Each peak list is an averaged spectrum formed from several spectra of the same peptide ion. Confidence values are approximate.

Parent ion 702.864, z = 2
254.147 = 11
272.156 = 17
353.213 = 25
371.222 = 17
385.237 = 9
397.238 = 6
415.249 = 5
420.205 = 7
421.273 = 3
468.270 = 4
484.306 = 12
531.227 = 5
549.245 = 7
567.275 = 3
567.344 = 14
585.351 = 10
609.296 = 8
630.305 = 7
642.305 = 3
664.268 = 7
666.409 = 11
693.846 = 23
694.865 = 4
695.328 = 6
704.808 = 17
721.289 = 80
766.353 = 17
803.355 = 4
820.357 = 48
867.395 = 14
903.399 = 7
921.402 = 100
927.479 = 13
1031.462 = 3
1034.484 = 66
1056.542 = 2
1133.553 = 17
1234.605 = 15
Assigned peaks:
m/z 420.205: y4
m/z 549.245: y5
m/z 664.268: y6
m/z 721.289: y7
m/z 820.357: y8
m/z 921.402: y9
m/z 1034.484: y10
m/z 1133.553: y11
m/z 567.275: y11(2+)
m/z 1234.605: y12
m/z 272.156: b3
m/z 371.222: b4
m/z 484.306: b5
m/z 585.351: b6
m/z 1056.542: b11
m/z 531.227: y5-H2O
m/z 903.399: y9-H2O
m/z 609.296: y12-NH3(2+)
m/z 254.147: b3-H2O
m/z 353.213: b4-H2O
m/z 567.344: b6-H2O
m/z 666.409: b7-H2O
m/z 693.846: prec-H2O(2+)
m/z 415.249: internal-TVLT
Rank 1: AVTVLTVGDEASDK [0.99]
Share of listed intensity explained: 83% | Order not fixed by the main ion series: A1-V2, S12-K14

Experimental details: Sample source (organism): Zea mays. Fragmentation method: CID.